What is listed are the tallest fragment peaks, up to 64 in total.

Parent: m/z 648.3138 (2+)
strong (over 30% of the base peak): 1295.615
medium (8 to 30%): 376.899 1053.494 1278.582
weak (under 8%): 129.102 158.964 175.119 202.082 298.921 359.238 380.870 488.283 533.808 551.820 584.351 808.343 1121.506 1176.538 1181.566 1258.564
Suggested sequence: IEGNEKDELAR plus a sodium ion in place of a proton (+21.982 Da), site not determined (confidence 0.40)
Neutral mass: 1294.613 Da
Annotation: y1 175.119 | y3 359.238 | y4 488.283 | b7 808.343 | y9 1053.494 | b10 1121.506 | precursor 1295.615

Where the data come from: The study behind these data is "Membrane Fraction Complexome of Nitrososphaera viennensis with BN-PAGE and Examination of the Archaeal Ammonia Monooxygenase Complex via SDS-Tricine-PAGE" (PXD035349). Origin (species): Nitrososphaera viennensis EN76. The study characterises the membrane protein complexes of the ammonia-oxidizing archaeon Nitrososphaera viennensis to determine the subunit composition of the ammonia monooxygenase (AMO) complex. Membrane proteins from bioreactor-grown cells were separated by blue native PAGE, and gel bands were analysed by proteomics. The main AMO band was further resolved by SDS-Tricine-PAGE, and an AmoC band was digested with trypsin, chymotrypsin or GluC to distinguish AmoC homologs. Conditions of this sample: strain: EN76; material: membrane fraction; medium: freshwater medium with ammonium chloride and pyruvate; setting: continuous bioreactor culture; extract: n-dodecyl-beta-D-maltoside solubilised membrane proteins, gel bands. The peptides result from digestion with trypsin. MS used: Q Exactive HF. The peak lists were processed by MaxQuant, which moves fragments of known charge to their 1+ m/z.